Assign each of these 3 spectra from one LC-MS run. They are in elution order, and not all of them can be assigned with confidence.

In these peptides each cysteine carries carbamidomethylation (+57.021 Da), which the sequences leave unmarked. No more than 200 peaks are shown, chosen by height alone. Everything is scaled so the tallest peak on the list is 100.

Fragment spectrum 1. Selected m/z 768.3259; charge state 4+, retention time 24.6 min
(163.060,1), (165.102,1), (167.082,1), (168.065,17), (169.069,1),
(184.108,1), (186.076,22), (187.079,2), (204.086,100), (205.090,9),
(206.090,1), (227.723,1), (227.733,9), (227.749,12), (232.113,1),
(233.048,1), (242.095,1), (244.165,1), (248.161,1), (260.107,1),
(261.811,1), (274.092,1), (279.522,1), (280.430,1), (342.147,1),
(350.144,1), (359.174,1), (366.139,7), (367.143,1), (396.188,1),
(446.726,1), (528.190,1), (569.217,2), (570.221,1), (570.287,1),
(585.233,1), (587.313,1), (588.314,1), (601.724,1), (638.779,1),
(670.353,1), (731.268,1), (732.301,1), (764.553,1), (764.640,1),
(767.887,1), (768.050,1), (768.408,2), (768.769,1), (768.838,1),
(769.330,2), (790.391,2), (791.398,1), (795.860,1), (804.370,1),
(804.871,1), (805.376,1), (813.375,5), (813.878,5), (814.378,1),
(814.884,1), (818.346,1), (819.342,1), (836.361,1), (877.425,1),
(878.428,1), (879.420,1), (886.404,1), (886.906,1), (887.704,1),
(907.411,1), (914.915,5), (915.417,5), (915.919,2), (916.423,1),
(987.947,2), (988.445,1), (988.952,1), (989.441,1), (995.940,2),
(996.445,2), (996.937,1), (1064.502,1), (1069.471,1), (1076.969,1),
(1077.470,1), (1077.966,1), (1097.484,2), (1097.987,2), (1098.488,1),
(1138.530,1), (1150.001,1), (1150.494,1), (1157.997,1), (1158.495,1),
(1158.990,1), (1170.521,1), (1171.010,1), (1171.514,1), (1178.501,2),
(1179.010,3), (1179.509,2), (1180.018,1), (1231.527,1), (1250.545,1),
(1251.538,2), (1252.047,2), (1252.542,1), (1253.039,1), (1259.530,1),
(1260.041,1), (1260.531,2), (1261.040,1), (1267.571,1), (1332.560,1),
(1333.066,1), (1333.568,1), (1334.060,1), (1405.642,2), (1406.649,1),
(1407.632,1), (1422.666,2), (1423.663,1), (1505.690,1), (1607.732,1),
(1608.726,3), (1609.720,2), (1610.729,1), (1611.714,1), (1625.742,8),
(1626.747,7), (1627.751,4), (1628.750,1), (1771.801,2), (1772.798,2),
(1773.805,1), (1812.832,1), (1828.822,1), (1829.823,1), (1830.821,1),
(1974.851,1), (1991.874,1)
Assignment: none found
Precursor neutral mass: 3069.274 Da

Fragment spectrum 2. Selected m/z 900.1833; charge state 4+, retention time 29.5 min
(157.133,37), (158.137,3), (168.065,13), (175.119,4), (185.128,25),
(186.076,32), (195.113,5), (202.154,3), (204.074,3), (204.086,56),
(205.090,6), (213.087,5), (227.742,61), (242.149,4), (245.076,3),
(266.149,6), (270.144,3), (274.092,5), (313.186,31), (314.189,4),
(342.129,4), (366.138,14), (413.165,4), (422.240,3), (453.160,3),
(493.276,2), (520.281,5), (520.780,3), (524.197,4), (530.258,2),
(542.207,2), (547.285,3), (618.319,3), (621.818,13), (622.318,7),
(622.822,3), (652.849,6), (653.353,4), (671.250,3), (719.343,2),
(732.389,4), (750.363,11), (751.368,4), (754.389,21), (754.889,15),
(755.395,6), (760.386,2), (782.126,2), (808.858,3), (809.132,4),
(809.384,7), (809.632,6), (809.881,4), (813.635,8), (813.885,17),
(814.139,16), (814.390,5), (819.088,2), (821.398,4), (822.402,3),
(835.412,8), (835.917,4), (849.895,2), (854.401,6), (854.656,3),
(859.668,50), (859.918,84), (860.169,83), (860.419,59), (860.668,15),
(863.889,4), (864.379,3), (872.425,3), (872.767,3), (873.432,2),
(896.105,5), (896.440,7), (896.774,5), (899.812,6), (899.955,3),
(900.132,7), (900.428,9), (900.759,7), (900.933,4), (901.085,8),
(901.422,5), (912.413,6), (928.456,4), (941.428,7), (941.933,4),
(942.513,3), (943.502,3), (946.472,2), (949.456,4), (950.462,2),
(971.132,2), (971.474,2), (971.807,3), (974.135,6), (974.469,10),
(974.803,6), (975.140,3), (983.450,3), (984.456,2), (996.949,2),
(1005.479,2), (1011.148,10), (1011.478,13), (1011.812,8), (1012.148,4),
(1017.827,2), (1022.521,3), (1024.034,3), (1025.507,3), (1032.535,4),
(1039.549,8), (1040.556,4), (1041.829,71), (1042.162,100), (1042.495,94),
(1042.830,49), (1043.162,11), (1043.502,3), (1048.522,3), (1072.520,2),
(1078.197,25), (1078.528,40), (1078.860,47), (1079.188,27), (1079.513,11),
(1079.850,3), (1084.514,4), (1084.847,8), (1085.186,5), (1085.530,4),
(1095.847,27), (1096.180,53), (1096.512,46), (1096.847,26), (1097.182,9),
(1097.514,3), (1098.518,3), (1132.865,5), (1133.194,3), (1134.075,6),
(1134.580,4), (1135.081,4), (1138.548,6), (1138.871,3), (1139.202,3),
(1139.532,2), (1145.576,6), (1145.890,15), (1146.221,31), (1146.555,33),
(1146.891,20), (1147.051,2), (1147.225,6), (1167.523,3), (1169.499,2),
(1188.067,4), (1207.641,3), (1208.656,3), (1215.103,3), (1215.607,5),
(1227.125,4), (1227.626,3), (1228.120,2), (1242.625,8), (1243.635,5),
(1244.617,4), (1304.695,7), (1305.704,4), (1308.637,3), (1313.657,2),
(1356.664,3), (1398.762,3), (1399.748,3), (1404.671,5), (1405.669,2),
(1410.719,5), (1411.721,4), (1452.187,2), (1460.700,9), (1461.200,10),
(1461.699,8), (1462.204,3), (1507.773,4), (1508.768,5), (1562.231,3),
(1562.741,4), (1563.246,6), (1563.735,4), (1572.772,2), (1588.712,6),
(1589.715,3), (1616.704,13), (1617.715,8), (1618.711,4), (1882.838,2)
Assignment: ALQPDEAEEWPGRPQSHPPAPPVQAPSTSR with O-linked sugar of composition HexNAc1Hex1 (+365.132 Da); the site is not settled
Confidence in the match: 0.90
Precursor neutral mass: 3596.704 Da
Interpreted peaks: y1 = 175.12; y5 = 547.29; y6 = 618.32; y10 = 1039.55; y10^2 = 520.28; y12 = 1207.64; y13 = 1304.70; y13^2 = 652.85; y20^2 = 1032.54; y27^2 = 1460.70; y27^3 = 974.14; b2 = 185.13; b3 = 313.19; b24^3 = 872.43; b25^3 = 896.11; b26^3 = 928.46; y5-NH3 = 530.26; y10-NH3 = 1022.52; y20-NH3^2 = 1024.03; a2 = 157.13; HexNAc-2H2O = 168.07; HexNAc-H2O = 186.08; HexNAc = 204.09; HexHexNAc = 366.14; Y1^4 = 859.67; Y0^3 = 1078.20; Y1^3 = 1145.89; PPA internal = 266.15; PDE internal = 342.13; PDEA internal = 413.17; PPVQ internal = 422.24; PPVQA internal = 493.28; PDEAE internal = 542.21; PDEAEE internal = 671.25; a2 isotope = 158.14; HexNAc isotope = 205.09; b3 isotope = 314.19; y10^2 isotope = 520.78; y13^2 isotope = 653.35; Y1^4 isotope = 859.92; Y1^4 2nd isotope = 860.17; Y1^4 3rd isotope = 860.42; b25^3 isotope = 896.44; b25^3 2nd isotope = 896.77; y27^3 isotope = 974.47; y27^3 2nd isotope = 974.80; y27^3 3rd isotope = 975.14; y10 isotope = 1040.56; Y0^3 isotope = 1078.53; Y0^3 2nd isotope = 1078.86; Y0^3 3rd isotope = 1079.19; Y1^3 isotope = 1146.22; Y1^3 2nd isotope = 1146.56; Y1^3 3rd isotope = 1146.89; y13 isotope = 1305.70; y27^2 isotope = 1461.20; y27^2 2nd isotope = 1461.70; y27^2 3rd isotope = 1462.20

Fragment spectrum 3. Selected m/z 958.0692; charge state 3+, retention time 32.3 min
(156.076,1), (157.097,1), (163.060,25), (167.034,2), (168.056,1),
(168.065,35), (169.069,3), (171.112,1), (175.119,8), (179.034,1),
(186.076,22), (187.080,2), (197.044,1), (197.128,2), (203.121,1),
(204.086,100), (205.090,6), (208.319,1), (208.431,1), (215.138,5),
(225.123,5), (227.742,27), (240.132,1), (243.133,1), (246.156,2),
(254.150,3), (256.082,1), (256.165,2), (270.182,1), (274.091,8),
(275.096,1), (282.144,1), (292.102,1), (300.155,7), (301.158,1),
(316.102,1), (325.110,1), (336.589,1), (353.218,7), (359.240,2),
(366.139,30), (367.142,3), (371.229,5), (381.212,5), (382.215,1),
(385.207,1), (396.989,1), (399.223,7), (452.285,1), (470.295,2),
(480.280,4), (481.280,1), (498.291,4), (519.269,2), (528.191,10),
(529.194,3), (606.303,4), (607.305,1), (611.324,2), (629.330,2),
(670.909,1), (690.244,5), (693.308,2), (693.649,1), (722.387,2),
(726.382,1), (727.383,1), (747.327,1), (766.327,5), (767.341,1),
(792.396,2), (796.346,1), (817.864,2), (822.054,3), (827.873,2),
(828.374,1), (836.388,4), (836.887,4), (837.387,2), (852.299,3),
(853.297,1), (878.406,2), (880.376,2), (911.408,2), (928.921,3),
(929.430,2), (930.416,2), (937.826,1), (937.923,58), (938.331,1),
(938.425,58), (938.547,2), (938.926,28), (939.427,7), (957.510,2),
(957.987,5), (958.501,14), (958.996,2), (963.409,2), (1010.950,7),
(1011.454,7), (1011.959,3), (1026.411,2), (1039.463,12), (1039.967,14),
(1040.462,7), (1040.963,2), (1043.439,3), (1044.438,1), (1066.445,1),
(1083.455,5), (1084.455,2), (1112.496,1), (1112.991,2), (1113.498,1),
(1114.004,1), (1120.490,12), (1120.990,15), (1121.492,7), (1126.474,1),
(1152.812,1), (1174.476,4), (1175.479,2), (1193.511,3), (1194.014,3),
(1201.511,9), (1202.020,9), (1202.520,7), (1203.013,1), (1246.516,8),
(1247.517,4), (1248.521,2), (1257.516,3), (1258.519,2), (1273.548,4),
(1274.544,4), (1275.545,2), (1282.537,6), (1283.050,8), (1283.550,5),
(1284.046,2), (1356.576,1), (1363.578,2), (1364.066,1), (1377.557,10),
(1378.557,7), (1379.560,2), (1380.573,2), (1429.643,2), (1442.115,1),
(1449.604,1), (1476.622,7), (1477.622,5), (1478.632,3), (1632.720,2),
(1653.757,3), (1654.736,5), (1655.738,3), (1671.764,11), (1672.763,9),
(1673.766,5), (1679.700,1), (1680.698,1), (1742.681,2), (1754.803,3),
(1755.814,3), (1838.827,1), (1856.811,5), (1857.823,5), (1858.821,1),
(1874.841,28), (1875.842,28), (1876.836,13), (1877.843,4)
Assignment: ELGVVMYNCSCLAR with an N-glycan of about 1200 Da, composition not settled
Confidence in the match: 0.90
Precursor neutral mass: 2871.186 Da
Interpreted peaks: y1 = 175.12; y2 = 246.16; y3 = 359.24; y4 = 519.27; y5 = 606.30; y6 = 766.33; y7 = 880.38; y8 = 1043.44; y9 = 1174.48; y10 = 1273.55; y12 = 1429.64; b2 = 243.13; b3 = 300.16; b4 = 399.22; b5 = 498.29; b6 = 629.33; b7 = 792.40; y8-NH3 = 1026.41; b2-H2O = 225.12; b4-H2O = 381.21; b5-H2O = 480.28; b6-H2O = 611.32; a2 = 215.14; a4 = 371.23; a5 = 470.30; HexNAc-2H2O = 168.07; HexNAc-H2O = 186.08; HexNAc = 204.09; HexHexNAc = 366.14; Hex2HexNAc = 528.19; Y2^3 = 693.31; Y3^3 = 747.33; Y0^2 = 836.39; Y1^2 = 937.92; Y1+Fuc^2 = 1010.95; Y2^2 = 1039.46; Y2+Fuc^2 = 1112.50; Y3^2 = 1120.49; Y4^2 = 1201.51; Y5^2 = 1282.54; Y0 = 1671.76; Y1 = 1874.84; GV internal = 157.10; LG internal = 171.11; GVV internal = 256.17; LGV internal = 270.18; HexNAc-2H2O isotope = 169.07; HexNAc-H2O isotope = 187.08; HexNAc isotope = 205.09; b3 isotope = 301.16; HexHexNAc isotope = 367.14; b4-H2O isotope = 382.22; b5-H2O isotope = 481.28; Hex2HexNAc isotope = 529.19; y5 isotope = 607.31; Y0^2 isotope = 836.89; Y0^2 2nd isotope = 837.39; Y1^2 isotope = 938.43; Y1^2 2nd isotope = 938.93; Y1^2 3rd isotope = 939.43; Y1+Fuc^2 isotope = 1011.45; Y1+Fuc^2 2nd isotope = 1011.96; Y2^2 isotope = 1039.97; Y2^2 2nd isotope = 1040.46; Y2^2 3rd isotope = 1040.96; y8 isotope = 1044.44; Y2+Fuc^2 isotope = 1112.99; Y2+Fuc^2 2nd isotope = 1113.50; Y2+Fuc^2 3rd isotope = 1114.00; Y3^2 isotope = 1120.99; Y3^2 2nd isotope = 1121.49; y9 isotope = 1175.48; Y4^2 isotope = 1202.02; Y4^2 2nd isotope = 1202.52; Y4^2 3rd isotope = 1203.01; y10 isotope = 1274.54; y10 2nd isotope = 1275.55; Y5^2 isotope = 1283.05; Y5^2 2nd isotope = 1283.55; Y5^2 3rd isotope = 1284.05; Y0 isotope = 1672.76; Y0 2nd isotope = 1673.77; Y1 isotope = 1875.84; Y1 2nd isotope = 1876.84; Y1 3rd isotope = 1877.84

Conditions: The protease used was trypsin. Fragmentation technique: HCD.